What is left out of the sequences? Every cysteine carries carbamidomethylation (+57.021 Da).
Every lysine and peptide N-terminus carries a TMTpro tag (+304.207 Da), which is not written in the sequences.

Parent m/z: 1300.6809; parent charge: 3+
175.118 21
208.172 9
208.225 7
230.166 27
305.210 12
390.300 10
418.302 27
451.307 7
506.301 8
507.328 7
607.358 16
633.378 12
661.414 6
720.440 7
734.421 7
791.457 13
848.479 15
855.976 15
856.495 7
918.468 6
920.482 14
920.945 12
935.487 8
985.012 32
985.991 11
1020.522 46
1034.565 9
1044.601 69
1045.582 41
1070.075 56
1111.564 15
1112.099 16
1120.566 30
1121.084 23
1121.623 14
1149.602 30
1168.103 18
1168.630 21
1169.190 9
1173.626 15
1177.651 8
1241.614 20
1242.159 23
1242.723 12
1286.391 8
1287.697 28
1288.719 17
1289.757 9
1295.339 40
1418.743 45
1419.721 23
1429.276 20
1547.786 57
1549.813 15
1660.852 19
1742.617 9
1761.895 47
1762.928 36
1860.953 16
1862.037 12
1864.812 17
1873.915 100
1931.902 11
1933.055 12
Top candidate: LSQTSNVDKEEEAVTIEMNEPVQLTFALR 99%
PTMs: only the fixed ones
Precursor mass error: -7.0 ppm
Matched intensity: 54%
Bonds covered: 21 of 28
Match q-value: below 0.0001
Observed mass: 3899.021 Da
Residues the ladder does not order: S2-Q3, S5-V7, N19-E20, P21-V22, F26-L28
Peak identities: 175.118: y1, 390.300: a1, 418.302: b1, 506.301: y4, 607.358: y5, 633.378: b3, 720.440: y6, 734.421: b4, 791.457: b9++, 848.479: y7, 855.976: b10++, 918.468: b6-NH3, 920.482: b11++, 985.012: b12++, 1020.522: b13++, 1034.565: b7, 1044.601: y9, 1070.075: b14++, 1112.099: b15-NH3++, 1149.602: b8, 1168.630: b16-NH3++, 1287.697: y11, 1418.743: y12, 1419.721: b20-H2O++, 1547.786: y13, 1660.852: y14, 1761.895: y15, 1762.928: b26-NH3++, 1860.953: y16

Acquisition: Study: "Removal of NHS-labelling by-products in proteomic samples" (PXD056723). Species in the dataset: Homo sapiens and Bos taurus. Sample conditions: strain: Expi293; material: cell line tryptic peptides; treatment: Tris quench. Digest: trypsin. The mass spectrometer used was Orbitrap Ascend, with HCD as the fragmentation method.